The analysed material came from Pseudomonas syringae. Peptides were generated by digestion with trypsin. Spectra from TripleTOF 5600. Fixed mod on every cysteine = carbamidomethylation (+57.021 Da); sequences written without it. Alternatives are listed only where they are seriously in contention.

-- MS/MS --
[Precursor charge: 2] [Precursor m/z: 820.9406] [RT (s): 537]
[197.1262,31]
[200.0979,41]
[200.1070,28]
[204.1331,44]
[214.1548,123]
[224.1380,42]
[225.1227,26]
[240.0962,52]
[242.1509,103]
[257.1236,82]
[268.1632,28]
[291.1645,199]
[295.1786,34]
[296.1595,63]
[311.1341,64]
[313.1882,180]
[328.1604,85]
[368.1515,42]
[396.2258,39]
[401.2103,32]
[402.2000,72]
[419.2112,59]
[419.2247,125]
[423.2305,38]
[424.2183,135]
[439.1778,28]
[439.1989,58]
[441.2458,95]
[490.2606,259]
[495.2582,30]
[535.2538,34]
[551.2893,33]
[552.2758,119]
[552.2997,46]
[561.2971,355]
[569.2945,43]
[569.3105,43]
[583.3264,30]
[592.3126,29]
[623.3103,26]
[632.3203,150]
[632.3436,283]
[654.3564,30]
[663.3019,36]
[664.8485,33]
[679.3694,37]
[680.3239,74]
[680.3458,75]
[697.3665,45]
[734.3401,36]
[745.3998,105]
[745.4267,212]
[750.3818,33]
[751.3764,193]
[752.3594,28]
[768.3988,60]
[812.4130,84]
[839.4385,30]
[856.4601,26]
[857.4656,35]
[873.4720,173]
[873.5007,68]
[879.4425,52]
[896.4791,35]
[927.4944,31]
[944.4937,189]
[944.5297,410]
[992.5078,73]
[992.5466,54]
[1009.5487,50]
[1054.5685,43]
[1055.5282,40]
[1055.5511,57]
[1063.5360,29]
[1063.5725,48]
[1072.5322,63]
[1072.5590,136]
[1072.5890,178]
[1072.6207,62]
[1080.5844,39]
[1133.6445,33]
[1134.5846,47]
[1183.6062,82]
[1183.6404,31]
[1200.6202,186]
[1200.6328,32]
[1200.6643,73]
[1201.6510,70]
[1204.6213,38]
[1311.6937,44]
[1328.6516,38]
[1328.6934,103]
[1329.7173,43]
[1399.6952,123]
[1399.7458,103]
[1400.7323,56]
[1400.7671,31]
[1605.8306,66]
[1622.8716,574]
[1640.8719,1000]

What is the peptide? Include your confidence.
* QLAQQQAQLAAAQSGK: 0.99

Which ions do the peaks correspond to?
204.13 is y2+, 214.15 is a2+, 224.14 is b2-H2O+, 225.12 is b2-NH3+, 242.15 is b2+, 257.12 is int. QQ, 291.16 is y3+, 295.18 is b3-H2O+, 296.16 is b3-NH3+, 313.19 is b3+, 328.16 is int. AQQ, 401.21 is y4-H2O+, 402.20 is y4-NH3+, 419.22 is y4+, 423.23 is b4-H2O+, 424.22 is b4-NH3+, 441.25 is b4+, 490.26 is y5+, 551.29 is b5-H2O+, 552.28 is b5-NH3+, 561.30 is y6+, 569.31 is b5+, 592.31 is y12-NH3++, 632.34 is y7+, 664.85 is y13++, 680.35 is b6-NH3+, 697.37 is b6+, 745.43 is y8+, 750.38 is b7-H2O+, 751.38 is b7-NH3+, 768.40 is b7+, 812.41 is parent-NH3++, 856.46 is y9-NH3+, 873.47 is y9+, 879.44 is b8-NH3+, 927.49 is y10-NH3+, 944.53 is y10+, 992.51 is b9-NH3+, 1009.55 is b9+, 1054.57 is y11-H2O+, 1055.55 is y11-NH3+, 1063.54 is b10-NH3+, 1072.59 is y11+, 1080.58 is b10+, 1134.58 is b11-NH3+, 1183.61 is y12-NH3+, 1200.63 is y12+, 1204.62 is b12-H2O+, 1328.69 is y13+, 1399.75 is y14+, 1640.87 is parent+

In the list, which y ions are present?
y2, y3, y4, y5, y6, y7, y8, y9, y10, y11, y12, y13 and y14.

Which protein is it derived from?
FlxA-like protein (YA0595_19035, A0AAW4E3L7), residues 88 to 103.

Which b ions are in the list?
b2, b3, b4, b5, b6, b7, b9 and b10.

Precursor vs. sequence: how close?
Compared with the calculated m/z (820.9394), the error amounts to +1.5 ppm.